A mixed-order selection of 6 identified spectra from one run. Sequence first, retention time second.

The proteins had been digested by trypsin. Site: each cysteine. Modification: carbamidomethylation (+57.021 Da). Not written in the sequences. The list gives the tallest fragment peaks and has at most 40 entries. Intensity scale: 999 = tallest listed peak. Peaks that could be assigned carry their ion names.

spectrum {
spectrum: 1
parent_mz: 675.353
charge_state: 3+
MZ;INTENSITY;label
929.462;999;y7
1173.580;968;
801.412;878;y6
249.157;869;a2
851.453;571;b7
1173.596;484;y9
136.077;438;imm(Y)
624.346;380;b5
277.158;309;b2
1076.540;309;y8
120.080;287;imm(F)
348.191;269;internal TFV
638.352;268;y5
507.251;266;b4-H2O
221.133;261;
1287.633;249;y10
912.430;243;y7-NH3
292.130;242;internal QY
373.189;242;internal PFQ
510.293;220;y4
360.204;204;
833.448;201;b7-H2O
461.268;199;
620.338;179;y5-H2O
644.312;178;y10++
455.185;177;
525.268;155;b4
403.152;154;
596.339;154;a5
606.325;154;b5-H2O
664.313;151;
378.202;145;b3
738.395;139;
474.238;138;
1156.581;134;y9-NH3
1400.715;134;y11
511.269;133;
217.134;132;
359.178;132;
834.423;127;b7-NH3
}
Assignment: YITFVLNPFQYQYVTK
Confidence in the match: 99%
Elution time: 70.0 minutes

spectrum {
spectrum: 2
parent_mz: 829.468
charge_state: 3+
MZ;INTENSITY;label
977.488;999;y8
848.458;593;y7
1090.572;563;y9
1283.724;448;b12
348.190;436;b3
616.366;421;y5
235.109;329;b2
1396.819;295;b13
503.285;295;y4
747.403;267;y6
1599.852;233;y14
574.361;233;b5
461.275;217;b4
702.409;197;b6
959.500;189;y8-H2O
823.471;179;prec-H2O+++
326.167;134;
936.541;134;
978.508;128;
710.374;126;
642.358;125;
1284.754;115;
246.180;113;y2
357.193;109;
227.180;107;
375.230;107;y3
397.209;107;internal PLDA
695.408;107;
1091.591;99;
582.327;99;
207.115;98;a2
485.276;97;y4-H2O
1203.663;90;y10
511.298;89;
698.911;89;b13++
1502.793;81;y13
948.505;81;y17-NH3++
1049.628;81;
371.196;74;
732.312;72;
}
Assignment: AYLLLQGKPLDALLETMIQEVK
Confidence in the match: 99%
Elution time: 72.7 minutes

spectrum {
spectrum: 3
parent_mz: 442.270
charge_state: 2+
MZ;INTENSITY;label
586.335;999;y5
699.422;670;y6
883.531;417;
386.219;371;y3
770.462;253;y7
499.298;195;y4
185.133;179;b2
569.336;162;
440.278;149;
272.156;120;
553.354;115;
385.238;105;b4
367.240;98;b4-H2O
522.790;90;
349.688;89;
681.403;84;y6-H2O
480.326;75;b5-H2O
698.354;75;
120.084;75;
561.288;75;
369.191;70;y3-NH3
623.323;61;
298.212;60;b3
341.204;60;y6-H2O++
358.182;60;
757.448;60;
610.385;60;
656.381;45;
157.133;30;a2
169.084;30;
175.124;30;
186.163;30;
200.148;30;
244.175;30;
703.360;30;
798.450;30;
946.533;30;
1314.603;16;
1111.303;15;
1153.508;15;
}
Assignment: LAISIPNR
Confidence in the match: 99%
Elution time: 36.1 minutes

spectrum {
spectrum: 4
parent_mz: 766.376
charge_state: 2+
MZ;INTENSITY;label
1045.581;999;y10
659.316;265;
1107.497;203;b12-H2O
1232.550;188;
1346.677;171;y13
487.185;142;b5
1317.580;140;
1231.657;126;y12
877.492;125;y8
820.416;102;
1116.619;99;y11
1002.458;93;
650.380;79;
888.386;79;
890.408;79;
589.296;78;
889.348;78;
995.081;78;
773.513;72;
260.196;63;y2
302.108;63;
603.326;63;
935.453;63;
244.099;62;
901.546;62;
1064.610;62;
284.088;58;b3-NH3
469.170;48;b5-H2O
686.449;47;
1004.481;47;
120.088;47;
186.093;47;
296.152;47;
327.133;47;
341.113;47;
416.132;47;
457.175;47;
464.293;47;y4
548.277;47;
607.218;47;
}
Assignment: GQDDAPAGGIWGFIK
Confidence in the match: 99%
Elution time: 59.8 minutes

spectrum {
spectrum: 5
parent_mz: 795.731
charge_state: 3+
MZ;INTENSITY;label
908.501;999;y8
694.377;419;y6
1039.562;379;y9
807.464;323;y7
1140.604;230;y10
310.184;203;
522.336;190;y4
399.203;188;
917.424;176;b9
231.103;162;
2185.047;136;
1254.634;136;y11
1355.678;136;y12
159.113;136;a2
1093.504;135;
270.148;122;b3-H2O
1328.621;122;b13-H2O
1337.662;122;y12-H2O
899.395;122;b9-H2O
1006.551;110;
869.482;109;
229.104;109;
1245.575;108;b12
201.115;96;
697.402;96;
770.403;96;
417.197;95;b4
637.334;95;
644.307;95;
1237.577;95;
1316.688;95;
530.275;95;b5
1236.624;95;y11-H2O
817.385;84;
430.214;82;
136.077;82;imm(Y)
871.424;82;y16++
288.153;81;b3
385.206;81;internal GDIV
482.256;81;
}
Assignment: SVTELNGDTITNTMTLGDIVYK
Confidence in the match: 99%
Elution time: 61.6 minutes

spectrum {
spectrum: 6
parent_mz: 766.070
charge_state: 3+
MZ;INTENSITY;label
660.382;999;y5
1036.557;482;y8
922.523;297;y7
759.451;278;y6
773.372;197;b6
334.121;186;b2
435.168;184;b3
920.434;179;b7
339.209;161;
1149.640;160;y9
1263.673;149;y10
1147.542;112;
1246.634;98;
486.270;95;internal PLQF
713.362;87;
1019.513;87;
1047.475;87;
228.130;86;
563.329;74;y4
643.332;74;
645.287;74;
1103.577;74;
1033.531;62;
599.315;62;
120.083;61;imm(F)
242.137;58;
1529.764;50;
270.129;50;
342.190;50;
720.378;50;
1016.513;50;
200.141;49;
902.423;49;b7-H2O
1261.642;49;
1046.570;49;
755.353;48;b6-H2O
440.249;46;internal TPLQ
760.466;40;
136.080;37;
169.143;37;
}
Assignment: M(ox)WTPLQFININYVPLQFR
Confidence in the match: 99%
Elution time: 72.9 minutes